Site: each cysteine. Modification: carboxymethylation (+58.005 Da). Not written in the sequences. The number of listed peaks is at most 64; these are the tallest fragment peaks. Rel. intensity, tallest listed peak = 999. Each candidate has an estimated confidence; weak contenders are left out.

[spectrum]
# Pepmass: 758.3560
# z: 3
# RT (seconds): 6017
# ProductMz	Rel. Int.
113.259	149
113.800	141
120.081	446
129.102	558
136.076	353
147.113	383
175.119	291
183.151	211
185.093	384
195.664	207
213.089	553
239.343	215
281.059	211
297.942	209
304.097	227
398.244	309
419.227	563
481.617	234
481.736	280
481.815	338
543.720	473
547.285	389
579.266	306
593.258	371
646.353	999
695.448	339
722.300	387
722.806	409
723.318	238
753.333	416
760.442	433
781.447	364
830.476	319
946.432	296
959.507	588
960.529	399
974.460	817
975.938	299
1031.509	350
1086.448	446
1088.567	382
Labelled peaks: 147.11 is y_1+ +K | 419.23 is y_4+ +SGQ | 547.29 is y_5+ +Q | 646.35 is y_6+ +V | 830.48 is y_8+ +AI | 1088.57 is y_10+ +EE | 974.46 is y_17++ | 213.09 is b_2+ +DP | 1086.45 is b_9+ | 543.72 is b_9++ | 593.26 is b_10++ +V | 722.30 is b_12++ +EE | 129.10 is y_1-H2O+ | 185.09 is a_2+ | 722.81 is b_12++ M+1
Peptide matches:
#1 DPLGCRCPQVEEAIVQSGQK: high
Modifications: only the fixed ones
Monoisotopic mass: 2272.0464 Da
Precursor error: -0.1 ppm
Bonds covered: 9 of 19
Neutral mass: 2272.046 Da

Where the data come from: The sample comes from Homo sapiens. Recorded for this sample: material: immortalized podocytes, streptavidin pulldown; treatment: BioID bait Cdc42; genotype: wild type. The proteins underwent trypsin digestion. Mass spectrometer: Orbitrap Fusion.